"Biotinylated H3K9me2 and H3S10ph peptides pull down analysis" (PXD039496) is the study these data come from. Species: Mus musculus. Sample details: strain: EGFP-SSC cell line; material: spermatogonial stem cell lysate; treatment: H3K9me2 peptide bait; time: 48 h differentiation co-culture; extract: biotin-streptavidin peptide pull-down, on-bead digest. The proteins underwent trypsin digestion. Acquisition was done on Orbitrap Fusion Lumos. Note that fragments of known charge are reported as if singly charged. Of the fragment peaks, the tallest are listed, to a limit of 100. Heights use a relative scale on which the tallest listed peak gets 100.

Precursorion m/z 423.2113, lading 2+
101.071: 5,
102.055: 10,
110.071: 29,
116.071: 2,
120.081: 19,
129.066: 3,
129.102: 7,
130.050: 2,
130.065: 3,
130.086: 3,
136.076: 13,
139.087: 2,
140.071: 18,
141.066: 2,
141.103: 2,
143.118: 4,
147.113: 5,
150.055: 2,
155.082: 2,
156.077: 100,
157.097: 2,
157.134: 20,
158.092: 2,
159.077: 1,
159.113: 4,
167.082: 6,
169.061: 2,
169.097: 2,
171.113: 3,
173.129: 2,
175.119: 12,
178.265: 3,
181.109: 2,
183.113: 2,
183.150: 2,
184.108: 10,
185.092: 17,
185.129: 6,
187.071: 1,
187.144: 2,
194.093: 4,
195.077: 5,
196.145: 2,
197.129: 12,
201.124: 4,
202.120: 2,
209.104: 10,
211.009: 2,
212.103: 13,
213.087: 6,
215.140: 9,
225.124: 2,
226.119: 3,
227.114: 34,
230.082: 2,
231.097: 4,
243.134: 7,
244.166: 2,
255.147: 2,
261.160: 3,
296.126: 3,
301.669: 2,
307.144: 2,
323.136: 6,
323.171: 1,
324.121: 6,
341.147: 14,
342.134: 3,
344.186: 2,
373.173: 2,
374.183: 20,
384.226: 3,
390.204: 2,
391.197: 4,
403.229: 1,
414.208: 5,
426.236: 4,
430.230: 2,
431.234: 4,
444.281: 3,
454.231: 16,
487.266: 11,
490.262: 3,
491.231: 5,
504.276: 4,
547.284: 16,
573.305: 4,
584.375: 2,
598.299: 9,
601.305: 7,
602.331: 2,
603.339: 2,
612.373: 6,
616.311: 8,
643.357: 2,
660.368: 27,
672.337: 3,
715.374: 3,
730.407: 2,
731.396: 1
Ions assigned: 101.071 [a1]; 102.055 [imm(E)]; 110.071 [imm(H)]; 120.081 [imm(F)]; 156.077 [y1]; 202.120 [a2]; 209.104 [y2-H2O]; 212.103 [b2-H2O]; 213.087 [b2-NH3]; 215.140 [int(EL-CO)]; 225.124 [int(EL-H2O)]; 227.114 [y2]; 231.097 [int(TE)]; 243.134 [int(EL)]; 261.160 [int(LF)]; 341.147 [b3-H2O]; 342.134 [b3-NH3]; 374.183 [y3]; 390.204 [int(ELF)]; 414.208 [prec-H2O++]; 454.231 [b4-H2O]; 487.266 [y4]; 598.299 [y5-H2O]; 601.305 [b5-H2O]; 616.311 [y5]; 672.337 [b6-H2O]
Proposed peptide: QTELFAH (0.99)
Mods: none
Chemical formula: C38H56N10O12
Precursor mass error: +0.2 ppm
Explained intensity: 51%
Bonds covered: 5 of 6
Measured neutral mass: 844.408 Da
Cleavage: one end was not made by the enzyme
Order taken from the database: Q1-T2